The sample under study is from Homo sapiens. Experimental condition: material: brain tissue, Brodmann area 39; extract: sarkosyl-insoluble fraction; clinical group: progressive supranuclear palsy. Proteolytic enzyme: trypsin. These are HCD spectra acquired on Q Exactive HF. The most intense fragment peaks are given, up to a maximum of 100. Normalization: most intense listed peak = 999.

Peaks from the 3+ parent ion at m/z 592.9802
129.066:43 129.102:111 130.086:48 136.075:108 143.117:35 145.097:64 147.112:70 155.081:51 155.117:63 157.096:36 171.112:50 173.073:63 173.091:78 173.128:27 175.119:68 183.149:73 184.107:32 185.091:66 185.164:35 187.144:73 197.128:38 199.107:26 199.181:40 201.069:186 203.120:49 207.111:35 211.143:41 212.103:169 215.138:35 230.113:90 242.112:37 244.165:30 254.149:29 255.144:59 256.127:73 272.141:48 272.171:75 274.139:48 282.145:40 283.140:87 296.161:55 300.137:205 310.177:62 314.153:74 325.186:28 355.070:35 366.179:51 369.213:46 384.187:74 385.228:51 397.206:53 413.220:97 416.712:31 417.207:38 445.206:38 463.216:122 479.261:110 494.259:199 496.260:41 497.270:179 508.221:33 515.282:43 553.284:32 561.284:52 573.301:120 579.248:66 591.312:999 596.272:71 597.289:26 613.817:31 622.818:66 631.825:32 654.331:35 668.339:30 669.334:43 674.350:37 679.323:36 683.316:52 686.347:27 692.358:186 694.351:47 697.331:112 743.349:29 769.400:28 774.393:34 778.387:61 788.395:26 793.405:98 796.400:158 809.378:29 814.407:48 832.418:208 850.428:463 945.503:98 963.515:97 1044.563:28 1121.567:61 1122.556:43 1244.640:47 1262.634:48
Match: GATATLPCVLGTTPPSYK
Certainty: almost certain
Molecular formula: C79H129N19O25S
Calculated mass: 1775.9128 Da
Error: +3.4 ppm
Protein: Hyaluronan and proteoglycan link protein 2 (HAPLN2, Q9GZV7)
Precursor neutral mass: 1775.919 Da
What each peak is: 129.066 is b2; 129.102 is y1-H2O; 130.086 is y1-NH3; 136.075 is imm(Y); 143.117 is LG-CO internal; 145.097 is AT-CO internal; 147.112 is y1; 155.081 is AT-H2O internal; 157.096 is PS-CO internal; 171.112 is LG internal; 173.073 is PC-CO internal; 173.091 is AT internal; 183.149 is LP-CO internal; 185.091 is PS internal; 187.144 is TL-CO internal; 197.128 is TL-H2O internal; 199.107 is y3++; 201.069 is PC internal; 211.143 is LP internal; 212.103 is b3-H2O; 215.138 is TL internal; 230.113 is b3; 256.127 is TAT-H2O internal; 274.139 is TAT internal; 282.145 is PPS internal; 283.140 is b4-H2O; 296.161 is y5++; 300.137 is PCV internal; 310.177 is y2; 314.153 is LPC internal; 384.187 is b5-H2O; 397.206 is y3; 413.220 is LPCV internal; 416.712 is y8-H2O++; 417.207 is y8-NH3++; 445.206 is PPSY internal; 494.259 is y4; 497.270 is b6-H2O; 515.282 is b6; 573.301 is y5-H2O; 591.312 is y5; 622.818 is y12-H2O++; 631.825 is y12++; 674.350 is y6-H2O; 692.358 is y6; 697.331 is b8-H2O; 793.405 is y7; 796.400 is b9-H2O; 814.407 is b9; 832.418 is y8-H2O; 850.428 is y8; 945.503 is y9-H2O; 963.515 is y9; 1044.563 is y10-H2O; 1244.640 is y12-H2O; 1262.634 is y12